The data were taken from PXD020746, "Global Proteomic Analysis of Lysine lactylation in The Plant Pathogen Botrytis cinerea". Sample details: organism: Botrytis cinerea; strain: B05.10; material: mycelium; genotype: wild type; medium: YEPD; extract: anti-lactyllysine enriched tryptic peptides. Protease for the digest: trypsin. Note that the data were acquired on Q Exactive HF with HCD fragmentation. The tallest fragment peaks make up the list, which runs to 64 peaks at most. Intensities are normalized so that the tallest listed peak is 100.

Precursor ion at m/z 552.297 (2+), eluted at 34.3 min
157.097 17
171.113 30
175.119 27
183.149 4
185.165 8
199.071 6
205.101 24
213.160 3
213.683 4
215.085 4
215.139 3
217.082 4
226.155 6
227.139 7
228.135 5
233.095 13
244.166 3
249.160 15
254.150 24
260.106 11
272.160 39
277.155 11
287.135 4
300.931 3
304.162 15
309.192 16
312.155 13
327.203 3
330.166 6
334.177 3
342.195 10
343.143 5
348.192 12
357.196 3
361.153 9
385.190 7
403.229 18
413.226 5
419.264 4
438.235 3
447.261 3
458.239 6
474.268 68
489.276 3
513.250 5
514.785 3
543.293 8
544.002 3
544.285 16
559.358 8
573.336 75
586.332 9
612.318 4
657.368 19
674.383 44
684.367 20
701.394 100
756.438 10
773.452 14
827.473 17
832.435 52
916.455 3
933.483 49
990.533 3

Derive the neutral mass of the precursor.
In daltons, 1102.579, from (m/z − 1.00728) × 2.

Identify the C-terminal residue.
Residue: arginine (R).

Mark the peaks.
y1 +R at 175.119, y2 +E at 304.162, y3 +V at 403.229, y4 +A at 474.268, y5 +V at 573.336, y6 +Q at 701.394, y7 +M at 832.435, y8 +T at 933.483, b2 +GL at 171.113, b3 +T at 272.160, y2-17 at 287.135, y6-17 at 684.367, y6-18^2 at 342.195, y8-17 at 916.455, y8-18^2 at 458.239, y9-18^2 at 514.785, b3-18 at 254.150, b4-18 at 385.190, b5-18 at 513.250, b6-18 at 612.318, a3 at 244.166, precursor-18^2 at 543.293, internal TM-28 at 205.101, internal TM-18 at 215.085, internal LT at 215.139, internal QV at 228.135, internal TM at 233.095, internal MQ at 260.106, internal TMQ-18 at 343.143, internal TMQ at 361.153

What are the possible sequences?
GLTMQVAVER
Probability: 0.99
Close rivals: none